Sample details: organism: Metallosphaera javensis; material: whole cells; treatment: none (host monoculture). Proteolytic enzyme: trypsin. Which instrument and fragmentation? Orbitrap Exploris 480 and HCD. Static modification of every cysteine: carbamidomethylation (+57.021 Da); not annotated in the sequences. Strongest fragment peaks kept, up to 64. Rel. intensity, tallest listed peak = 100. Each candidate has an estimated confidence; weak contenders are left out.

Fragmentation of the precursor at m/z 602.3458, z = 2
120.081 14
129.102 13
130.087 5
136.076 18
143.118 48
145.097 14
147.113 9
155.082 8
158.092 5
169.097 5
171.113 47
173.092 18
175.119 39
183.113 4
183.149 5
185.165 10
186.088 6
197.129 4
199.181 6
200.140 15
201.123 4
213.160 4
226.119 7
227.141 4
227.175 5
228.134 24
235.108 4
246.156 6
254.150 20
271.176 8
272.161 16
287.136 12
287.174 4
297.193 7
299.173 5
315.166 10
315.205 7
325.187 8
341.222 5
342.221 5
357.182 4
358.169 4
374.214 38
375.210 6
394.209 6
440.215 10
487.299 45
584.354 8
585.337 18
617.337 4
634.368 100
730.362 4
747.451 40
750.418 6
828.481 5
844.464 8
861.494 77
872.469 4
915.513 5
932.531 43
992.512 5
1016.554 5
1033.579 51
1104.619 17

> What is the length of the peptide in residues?
12 amino acid residues.

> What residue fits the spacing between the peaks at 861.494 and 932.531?
The difference is 71.037, which corresponds to alanine (A), residue mass 71.037.

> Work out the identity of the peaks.
ion	m/z
y1 +R	175.119
y2 +A	246.156
y4 +GA	374.214
y5 +L	487.299
y6 +F	634.368
y7 +L	747.451
y8 +N	861.494
y9 +A	932.531
y10 +T	1033.579
y11 +A	1104.619
b2 +VA	171.113
b3 +T	272.161
y1-NH3	158.092
y6-NH3	617.337
y8-NH3	844.464
y9-NH3	915.513
y10-NH3	1016.554
b3-H2O	254.150
b4-H2O	325.187
b5-NH3	440.215
a2	143.118
AT-CO internal	145.097
AT-H2O internal	155.082
AT internal	173.092
AN internal	186.088
NL-CO internal	200.140
NL internal	228.134
TAN internal	287.136
ANL internal	299.173
ATAN internal	358.169
F immonium	120.081

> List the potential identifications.
1. VATANLFLGAAR, secure, 99%

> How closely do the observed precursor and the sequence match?
Theory gives m/z 602.3459; the error is then -0.1 ppm.

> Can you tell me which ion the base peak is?
You are looking at y6 at m/z 634.368, which corresponds to the last 6 residues (FLGAAR), charge 1+.